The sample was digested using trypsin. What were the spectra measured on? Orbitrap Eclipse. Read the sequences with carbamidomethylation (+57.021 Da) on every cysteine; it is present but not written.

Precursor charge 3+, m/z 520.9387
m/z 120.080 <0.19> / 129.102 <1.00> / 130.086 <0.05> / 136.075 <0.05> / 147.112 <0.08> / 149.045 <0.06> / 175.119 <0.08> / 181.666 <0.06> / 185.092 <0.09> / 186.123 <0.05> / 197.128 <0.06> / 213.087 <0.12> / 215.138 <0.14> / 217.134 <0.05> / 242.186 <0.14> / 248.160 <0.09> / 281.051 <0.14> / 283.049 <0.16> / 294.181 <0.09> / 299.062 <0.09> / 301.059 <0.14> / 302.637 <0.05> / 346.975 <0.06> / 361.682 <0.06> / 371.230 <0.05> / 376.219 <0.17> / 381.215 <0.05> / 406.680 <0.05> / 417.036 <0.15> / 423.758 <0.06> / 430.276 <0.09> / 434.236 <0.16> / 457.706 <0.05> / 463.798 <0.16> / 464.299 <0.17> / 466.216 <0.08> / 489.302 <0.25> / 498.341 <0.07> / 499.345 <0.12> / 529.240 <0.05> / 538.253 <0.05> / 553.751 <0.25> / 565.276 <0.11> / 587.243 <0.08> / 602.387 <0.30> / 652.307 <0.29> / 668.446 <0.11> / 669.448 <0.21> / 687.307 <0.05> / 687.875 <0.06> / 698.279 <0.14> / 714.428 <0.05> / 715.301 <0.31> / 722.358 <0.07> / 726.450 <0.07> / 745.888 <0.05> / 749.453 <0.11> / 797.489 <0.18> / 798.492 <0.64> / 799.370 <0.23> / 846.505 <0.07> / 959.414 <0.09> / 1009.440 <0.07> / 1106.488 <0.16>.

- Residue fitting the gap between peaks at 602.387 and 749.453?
  Difference 147.066, in line with phenylalanine (F) (residue mass 147.068).

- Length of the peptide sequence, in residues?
  14 residues.

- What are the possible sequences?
  ADERDQPFLLGATK
Match confidence: 0.99

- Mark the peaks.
  129.102 y1-H2O; 715.301 b6; 602.387 y6; 489.302 y5; 120.080 F immonium; 376.219 y4; 698.279 b6-NH3; 749.453 y7; 248.160 y2; 959.414 b8; 587.243 b5; 147.112 y1; 846.505 y8; 687.875 y12^2+; 423.758 y8^2+; 687.307 a6; 130.086 y1-NH3; 406.680 b7^2+; 529.240 internal-ERDQ